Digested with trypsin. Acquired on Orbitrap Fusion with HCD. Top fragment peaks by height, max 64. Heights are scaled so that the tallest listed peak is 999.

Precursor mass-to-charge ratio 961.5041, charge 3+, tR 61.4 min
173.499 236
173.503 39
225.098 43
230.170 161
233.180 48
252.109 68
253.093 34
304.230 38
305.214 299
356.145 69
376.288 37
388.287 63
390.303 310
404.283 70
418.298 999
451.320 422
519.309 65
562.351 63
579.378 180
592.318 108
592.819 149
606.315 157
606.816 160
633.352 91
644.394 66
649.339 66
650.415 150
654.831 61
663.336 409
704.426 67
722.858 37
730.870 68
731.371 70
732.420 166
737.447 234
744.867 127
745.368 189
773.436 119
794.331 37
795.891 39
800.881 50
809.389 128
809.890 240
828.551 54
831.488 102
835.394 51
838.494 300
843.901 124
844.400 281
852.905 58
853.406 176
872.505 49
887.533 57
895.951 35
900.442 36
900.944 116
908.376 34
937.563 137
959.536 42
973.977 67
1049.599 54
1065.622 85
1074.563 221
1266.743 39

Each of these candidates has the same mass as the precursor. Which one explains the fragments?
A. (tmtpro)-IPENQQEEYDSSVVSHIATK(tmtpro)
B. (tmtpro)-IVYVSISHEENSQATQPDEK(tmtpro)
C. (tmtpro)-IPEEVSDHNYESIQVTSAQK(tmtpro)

(tmtpro)-IPEEVSDHNYESIQVTSAQK(tmtpro), option C. Ion matches (b and y): 3 for A, 3 for B and 18 for C.

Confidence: 0.99
Peak identities: [(451.320, "y1"), (579.378, "y2"), (650.415, "y3"), (737.447, "y4"), (838.494, "y5"), (937.563, "y6"), (1065.622, "y7"), (418.298, "b1"), (644.394, "b3"), (773.436, "b4"), (872.505, "b5"), (959.536, "b6"), (1074.563, "b7"), (606.315, "b8++"), (663.336, "b9++"), (744.867, "b10++"), (809.389, "b11++"), (852.905, "b12++"), (562.351, "y2-NH3"), (800.881, "b11-NH3++"), (843.901, "b12-H2O++"), (900.442, "b13-H2O++"), (390.303, "a1"), (225.098, "int(DH-CO)"), (252.109, "int(HN)"), (253.093, "int(DH)"), (356.145, "int(PEE)"), (305.214, "intact tag"), (606.816, "b8++ M+1"), (745.368, "b10++ M+1"), (809.890, "b11++ M+1")]